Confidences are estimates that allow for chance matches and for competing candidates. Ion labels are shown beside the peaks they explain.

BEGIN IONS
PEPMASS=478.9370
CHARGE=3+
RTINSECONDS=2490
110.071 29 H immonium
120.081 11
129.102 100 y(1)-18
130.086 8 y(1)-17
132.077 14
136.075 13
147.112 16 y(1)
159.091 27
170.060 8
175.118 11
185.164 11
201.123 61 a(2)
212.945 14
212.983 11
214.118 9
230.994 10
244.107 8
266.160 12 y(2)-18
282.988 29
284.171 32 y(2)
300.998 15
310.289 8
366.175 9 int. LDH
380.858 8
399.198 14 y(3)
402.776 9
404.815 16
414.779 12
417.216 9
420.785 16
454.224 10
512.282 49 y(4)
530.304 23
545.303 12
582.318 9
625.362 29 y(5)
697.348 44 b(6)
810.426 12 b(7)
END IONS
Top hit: DLKPENLLLDHK
ID confidence: 0.99
Modifications: none | Molecular formula: C64H107N17O20 | Precursor error: +0.9 ppm | Protein: Serine/threonine-protein kinase GIN4 (GIN4, Q12263) | Location: 156-167 | Taxon: Saccharomyces cerevisiae | Residues whose order the peaks leave open: D1-N6

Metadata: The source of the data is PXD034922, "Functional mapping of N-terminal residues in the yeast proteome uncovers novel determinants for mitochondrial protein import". The sample derives from Saccharomyces cerevisiae. Experimental condition: strain: BY4741; material: cells; genotype: NAT3-protein A tagged; treatment: bait Nat3p (NatB); extract: IgG affinity purification of translating ribosomes (sel-TRAP). Cleaved with trypsin. For these measurements the instrument was Q Exactive and fragmentation was done by HCD.